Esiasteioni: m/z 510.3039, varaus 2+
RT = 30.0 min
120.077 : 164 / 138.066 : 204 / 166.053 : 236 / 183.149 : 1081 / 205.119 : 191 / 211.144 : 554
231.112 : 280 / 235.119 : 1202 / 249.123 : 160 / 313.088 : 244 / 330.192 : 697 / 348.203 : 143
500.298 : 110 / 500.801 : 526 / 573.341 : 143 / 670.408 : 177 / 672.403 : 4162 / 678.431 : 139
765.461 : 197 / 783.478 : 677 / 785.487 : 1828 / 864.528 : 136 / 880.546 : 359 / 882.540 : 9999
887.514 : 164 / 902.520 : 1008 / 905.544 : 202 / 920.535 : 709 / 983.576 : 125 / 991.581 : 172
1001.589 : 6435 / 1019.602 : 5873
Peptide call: HPLPRTLSV (confidence 99%)
Calculated monoisotopic mass: 1018.5924 Da; Precursor error: +0.9 ppm; Intensity explained: 71%; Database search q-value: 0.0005; Protein match: Uridine-cytidine kinase-like 1 (UCKL1, Q9NWZ5); Residues: 318-326; Residues whose order the peaks leave open: P4-L7
Peak identities:
mz,ion
183.149,int PL-CO
205.119,y_2
211.144,int PL
235.119,b_2
330.192,b_3-H2O
348.203,b_3
672.403,y_6
678.431,int PLPRTL
785.487,y_7
864.528,y_8-H2O
882.540,y_8
902.520,b_8
1019.602,precursor

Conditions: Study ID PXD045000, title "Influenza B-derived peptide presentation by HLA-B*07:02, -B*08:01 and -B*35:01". This sample is of Homo sapiens origin. Cryomilled cell lysis, HLA-I immunoaffinity purification with W6/32, acid elution, RP-HPLC fractionation pooled into 9 pools, iRT peptides spiked; DDA LC-MS/MS on Q Exactive Plus. The peptides went into the measurement without being digested by a protease.